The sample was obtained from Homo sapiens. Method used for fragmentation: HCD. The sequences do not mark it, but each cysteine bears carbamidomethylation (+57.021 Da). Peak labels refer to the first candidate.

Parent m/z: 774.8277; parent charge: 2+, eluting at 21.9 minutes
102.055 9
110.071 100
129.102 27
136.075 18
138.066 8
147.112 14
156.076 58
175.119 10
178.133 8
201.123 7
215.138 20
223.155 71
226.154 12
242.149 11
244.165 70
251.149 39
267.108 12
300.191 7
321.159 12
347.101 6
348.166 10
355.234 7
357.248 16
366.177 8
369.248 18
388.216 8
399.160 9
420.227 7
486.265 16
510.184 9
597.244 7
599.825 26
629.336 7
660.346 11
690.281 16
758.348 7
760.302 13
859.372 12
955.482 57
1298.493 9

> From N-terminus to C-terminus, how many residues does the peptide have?
It has 12 residues.

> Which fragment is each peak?
y1 +H	156.076
y3 +NE	399.160
y5 +YQ	690.281
y10	1298.493
b2 +HI	251.149
b3 +D	366.177
b5 +CA	597.244
b6 +Y	760.302
b7 +V	859.372
y1-H2O	138.066
y2-H2O	267.108
y4-NH3	510.184
b3-H2O	348.166
a2	223.155
int(DCA)	347.101
E immonium	102.055
H immonium	110.071
Y immonium	136.075

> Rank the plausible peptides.
HIDCAYVYQNEH, secure, 99%